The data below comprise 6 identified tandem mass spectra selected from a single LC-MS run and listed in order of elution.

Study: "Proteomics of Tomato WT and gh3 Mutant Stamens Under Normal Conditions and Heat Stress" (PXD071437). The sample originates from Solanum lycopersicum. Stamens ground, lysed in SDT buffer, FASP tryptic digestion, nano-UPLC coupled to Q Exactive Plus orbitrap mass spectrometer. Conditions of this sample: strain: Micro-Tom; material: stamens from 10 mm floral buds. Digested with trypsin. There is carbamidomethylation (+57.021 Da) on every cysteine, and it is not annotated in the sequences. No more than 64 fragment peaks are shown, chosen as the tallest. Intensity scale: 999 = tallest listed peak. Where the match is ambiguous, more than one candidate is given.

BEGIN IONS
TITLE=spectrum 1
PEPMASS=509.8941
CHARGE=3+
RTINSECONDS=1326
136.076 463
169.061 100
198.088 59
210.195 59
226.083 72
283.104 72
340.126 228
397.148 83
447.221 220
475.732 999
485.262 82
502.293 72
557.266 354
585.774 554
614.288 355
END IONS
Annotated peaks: 502.293 = y5; 447.221 = y10^2; 475.732 = y11^2; 557.266 = y12^2; 585.774 = y13^2; 614.288 = y14^2; 485.262 = y5-NH3; 169.061 = b2-H2O; 226.083 = b3-H2O; 283.104 = b4-H2O; 340.126 = b5-H2O; 397.148 = b6-H2O; 136.076 = immonium Y
Putative peptide: EGGGGGYGGGGGYGGGRR (prob. 90%)
Elemental formula: C61H90N24O23; Monoisotopic mass: 1526.6611 Da; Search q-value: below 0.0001; Observed mass: 1526.660 Da; Order taken from the database: E1-G4, G9-Y13, G14-R18

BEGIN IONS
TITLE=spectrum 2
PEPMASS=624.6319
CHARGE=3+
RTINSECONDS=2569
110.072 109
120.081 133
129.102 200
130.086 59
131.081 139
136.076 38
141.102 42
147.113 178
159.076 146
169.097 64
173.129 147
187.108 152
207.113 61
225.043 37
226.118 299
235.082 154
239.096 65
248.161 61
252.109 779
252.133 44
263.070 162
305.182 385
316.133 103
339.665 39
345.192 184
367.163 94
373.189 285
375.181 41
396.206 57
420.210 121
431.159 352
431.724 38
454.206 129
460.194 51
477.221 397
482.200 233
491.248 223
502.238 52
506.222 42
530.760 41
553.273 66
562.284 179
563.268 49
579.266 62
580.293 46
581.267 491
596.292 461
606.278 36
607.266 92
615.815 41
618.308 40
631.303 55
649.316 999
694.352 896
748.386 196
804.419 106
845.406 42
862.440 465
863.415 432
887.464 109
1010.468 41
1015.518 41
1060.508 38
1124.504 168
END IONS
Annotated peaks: 147.113 = y1; 248.161 = y2; 305.182 = y3; 420.210 = y4; 491.248 = y5; 562.284 = y6; 649.316 = y7; 748.386 = y8; 863.415 = y9; 159.076 = b2; 482.200 = b5; 581.267 = b6; 694.352 = b7; 396.206 = b8^2; 862.440 = b9; 431.724 = b9^2; 1124.504 = b11; 129.102 = y1-H2O; 130.086 = y1-NH3; 631.303 = y7-H2O; 845.406 = y9-H2O; 1060.508 = b11-CH4SO; 131.081 = a2; 454.206 = a5; 553.273 = a6; 141.102 = internal-PA-CO; 169.097 = internal-PA; 187.108 = internal-VS; 263.070 = internal-M(ox)D; 316.133 = internal-PAM(ox); 431.159 = internal-PAM(ox)D; 110.072 = immonium H
Putative peptide: SADAHVLPAM(ox)DVSAADGTK (prob. 99%)
Elemental formula: C77H126N22O30S; Monoisotopic mass: 1870.8731 Da; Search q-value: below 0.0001; Observed mass: 1870.874 Da; Order taken from the database: S1-A2, D3-H5

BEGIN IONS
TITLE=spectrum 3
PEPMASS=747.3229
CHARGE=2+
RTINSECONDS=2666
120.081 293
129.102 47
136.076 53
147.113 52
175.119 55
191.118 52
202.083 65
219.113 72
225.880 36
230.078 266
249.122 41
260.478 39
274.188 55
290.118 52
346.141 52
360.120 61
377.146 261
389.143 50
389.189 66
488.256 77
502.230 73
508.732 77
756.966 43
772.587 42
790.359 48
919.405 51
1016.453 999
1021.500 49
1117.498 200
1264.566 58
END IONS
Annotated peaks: 175.119 = y1; 274.188 = y2; 790.359 = y6; 919.405 = y7; 1016.453 = y8; 508.732 = y8^2; 1117.498 = y9; 1264.566 = y10; 230.078 = b2; 377.146 = b3; 360.120 = b3-NH3; 202.083 = a2; 249.122 = internal-FT; 120.081 = immonium F
Putative peptide: NDFTPEEEEEVR (prob. 99%)
Elemental formula: C62H92N16O27; Monoisotopic mass: 1492.6318 Da; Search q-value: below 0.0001; Observed mass: 1492.631 Da; Order taken from the database: N1-D2

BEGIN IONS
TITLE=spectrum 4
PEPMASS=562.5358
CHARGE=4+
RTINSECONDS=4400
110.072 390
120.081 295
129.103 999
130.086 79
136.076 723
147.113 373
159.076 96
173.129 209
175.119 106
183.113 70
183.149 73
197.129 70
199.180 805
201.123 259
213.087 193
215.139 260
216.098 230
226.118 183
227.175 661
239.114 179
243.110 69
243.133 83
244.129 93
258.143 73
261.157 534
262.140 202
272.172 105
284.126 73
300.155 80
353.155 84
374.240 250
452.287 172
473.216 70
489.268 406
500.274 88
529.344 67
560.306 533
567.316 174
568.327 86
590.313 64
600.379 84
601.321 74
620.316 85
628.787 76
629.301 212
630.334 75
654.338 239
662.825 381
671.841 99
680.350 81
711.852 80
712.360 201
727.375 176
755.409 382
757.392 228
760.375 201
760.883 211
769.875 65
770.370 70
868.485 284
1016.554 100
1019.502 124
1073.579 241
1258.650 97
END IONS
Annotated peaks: 147.113 = y1; 261.157 = y2; 374.240 = y3; 489.268 = y4; 560.306 = y5; 243.133 = b2; 671.841 = b11^2; 129.103 = y1-H2O; 130.086 = y1-NH3; 244.129 = y2-NH3; 620.316 = y11-H2O^2; 452.287 = b4-H2O; 567.316 = b5-H2O; 662.825 = b11-H2O^2; 215.139 = a2; 300.155 = internal-LAD; 353.155 = internal-THN; 110.072 = immonium H; 136.076 = immonium Y
Putative peptide: EIKVDEYITHNMTLADINK (prob. 90%)
Elemental formula: C98H159N25O33S; Monoisotopic mass: 2246.1253 Da; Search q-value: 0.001; Observed mass: 2246.114 Da; Order taken from the database: E1-I2, K3-N11, M12-L14

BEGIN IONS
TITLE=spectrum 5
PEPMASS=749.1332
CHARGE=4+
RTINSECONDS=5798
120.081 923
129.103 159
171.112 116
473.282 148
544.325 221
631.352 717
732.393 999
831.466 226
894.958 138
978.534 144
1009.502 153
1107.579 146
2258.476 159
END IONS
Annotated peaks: 473.282 = y4; 544.325 = y5; 631.352 = y6; 732.393 = y7; 831.466 = y8; 978.534 = y9; 1107.579 = y10; 171.112 = internal-IG; 120.081 = immonium F
Putative peptide: EKEIGQLGFDKDDQLAVEFVTSAANIR (prob. 90%)
Elemental formula: C131H209N35O45; Monoisotopic mass: 2992.5142 Da; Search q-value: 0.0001; Observed mass: 2992.504 Da; Order taken from the database: E1-V17, A24-R27

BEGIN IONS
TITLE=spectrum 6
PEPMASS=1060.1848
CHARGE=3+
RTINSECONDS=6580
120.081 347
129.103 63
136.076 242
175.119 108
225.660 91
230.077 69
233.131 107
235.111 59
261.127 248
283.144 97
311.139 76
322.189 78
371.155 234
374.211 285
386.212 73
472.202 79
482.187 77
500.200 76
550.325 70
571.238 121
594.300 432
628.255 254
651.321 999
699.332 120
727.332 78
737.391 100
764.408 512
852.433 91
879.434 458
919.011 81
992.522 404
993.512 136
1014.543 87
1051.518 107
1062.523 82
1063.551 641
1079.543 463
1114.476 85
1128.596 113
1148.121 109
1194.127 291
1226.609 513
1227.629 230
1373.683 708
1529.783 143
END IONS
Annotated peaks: 175.119 = y1; 322.189 = y2; 594.300 = y5; 651.321 = y6; 764.408 = y7; 879.434 = y8; 992.522 = y9; 1063.551 = y10; 1226.609 = y11; 1373.683 = y12; 1529.783 = y14; 261.127 = b2; 374.211 = b3; 737.391 = b6; 1079.543 = b9; 1062.523 = b9-NH3; 233.131 = a2; 230.077 = internal-DN; 283.144 = internal-FY-CO; 311.139 = internal-FY; 371.155 = internal-PTGD; 500.200 = internal-PTGDE; 571.238 = internal-PTGDEA; 120.081 = immonium F; 136.076 = immonium Y
Putative peptide: M(ox)LITYVDNLPTGDEAGVFYALDLGGTNFR (prob. 99%)
Elemental formula: C143H216N34O46S; Monoisotopic mass: 3177.5329 Da; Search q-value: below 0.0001; Observed mass: 3177.533 Da; Order taken from the database: M1-L2, T4-V6, D7-L9, P10-A15, G16-V17, G25-N27